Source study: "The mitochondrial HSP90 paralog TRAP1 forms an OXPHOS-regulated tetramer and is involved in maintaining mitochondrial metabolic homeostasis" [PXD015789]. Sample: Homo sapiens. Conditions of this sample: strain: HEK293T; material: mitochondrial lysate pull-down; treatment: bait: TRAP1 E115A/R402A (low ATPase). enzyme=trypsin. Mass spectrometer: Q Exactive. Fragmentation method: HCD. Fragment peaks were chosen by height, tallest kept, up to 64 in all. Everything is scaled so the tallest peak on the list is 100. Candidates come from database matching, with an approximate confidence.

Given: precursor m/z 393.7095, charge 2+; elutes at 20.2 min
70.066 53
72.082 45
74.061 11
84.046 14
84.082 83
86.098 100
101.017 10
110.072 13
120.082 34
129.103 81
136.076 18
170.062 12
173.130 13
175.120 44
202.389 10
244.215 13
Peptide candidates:
1. KDSPSPR: 60%
Neutral mass: 785.404 Da
Marked peaks: 70.066 = imm(P) | 84.082 = imm(K-17) | 175.120 = y1